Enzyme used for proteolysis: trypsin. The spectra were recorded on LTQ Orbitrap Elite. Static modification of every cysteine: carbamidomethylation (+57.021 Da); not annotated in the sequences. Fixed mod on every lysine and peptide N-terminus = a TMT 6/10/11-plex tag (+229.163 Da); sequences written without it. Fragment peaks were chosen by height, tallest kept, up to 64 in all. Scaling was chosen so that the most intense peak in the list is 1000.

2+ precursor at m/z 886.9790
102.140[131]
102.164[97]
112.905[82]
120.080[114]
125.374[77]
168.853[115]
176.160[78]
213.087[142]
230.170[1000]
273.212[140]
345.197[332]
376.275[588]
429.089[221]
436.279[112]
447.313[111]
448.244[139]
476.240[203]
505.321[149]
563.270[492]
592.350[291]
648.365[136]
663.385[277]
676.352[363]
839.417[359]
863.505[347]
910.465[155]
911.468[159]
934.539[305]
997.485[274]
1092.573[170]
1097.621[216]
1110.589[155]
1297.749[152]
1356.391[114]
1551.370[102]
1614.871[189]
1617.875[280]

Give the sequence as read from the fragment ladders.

Charge 2+ and m/z 886.9790 put the neutral mass of the precursor at 1771.943 Da.

y series, C-terminal end first, starting from the mass of water plus a proton (19.018):
y1 376.275: +357.257 = K(+229.16)
y2 505.321: +129.046 = E
y3 592.350: +87.029 = S
y4 663.385: +71.035 = A
y6 863.505: +200.120 = possibly L/I + S, or T + V (order not shown)
y7 934.539: +71.034 = A
What remains between the final y ion and the whole peptide (MH+)? 838.41 = a gap (residues unknown)

b series (read from the N-terminus; start 1.007, a proton):
b1 345.197: +344.190 = D with the terminal +229.16
b2 476.240: +131.043 = M
b3 563.270: +87.030 = S
b4 676.352: +113.082 = L/I
b5 839.417: +163.065 = Y
b6 910.465: +71.048 = A
b7 997.485: +87.020 = S

Across the two ladders, b 997.485 to the complement of y 663.385: 113.09 = L/I

Peptide match DMSLYASLASEK; calc. mass 1771.943 Da. Caveat: nothing in these steps tells L from I.

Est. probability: 0.99
Assigned peaks: 230.170 [intact tag], 345.197 [b1], 376.275 [y1], 448.244 [a2], 476.240 [b2], 505.321 [y2], 563.270 [b3], 592.350 [y3], 663.385 [y4], 676.352 [b4], 839.417 [b5], 863.505 [y6], 910.465 [b6], 911.468 [b6 M+1], 934.539 [y7], 997.485 [b7], 1092.573 [b8-H2O]